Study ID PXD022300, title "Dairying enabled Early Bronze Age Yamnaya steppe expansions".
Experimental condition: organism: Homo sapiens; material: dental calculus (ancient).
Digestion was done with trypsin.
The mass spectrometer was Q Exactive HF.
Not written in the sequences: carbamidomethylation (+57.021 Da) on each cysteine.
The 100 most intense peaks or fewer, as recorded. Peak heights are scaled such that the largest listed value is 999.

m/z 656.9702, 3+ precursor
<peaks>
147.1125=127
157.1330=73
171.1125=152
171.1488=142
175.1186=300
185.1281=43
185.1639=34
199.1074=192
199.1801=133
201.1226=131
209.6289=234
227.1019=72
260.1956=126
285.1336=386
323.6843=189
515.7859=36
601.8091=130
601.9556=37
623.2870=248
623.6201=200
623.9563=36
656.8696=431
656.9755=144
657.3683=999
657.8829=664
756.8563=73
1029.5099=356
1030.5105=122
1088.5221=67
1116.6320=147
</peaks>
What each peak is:
175.1186 y1
209.6289 y3^2
323.6843 y5^2
515.7859 y9^2
601.8091 y11^2
756.8563 y13^2
623.2870 y16^3
199.1074 b2
171.1125 a2
623.6201 y16^3 M+1
623.9563 y16^3 M+2
Proposed peptide: TPEEYM[Oxidation]GDVIGDLN[Deamidated]SRR (low); TPEEYM[Oxidation]GDVIGDIN[Deamidated]SRR (low)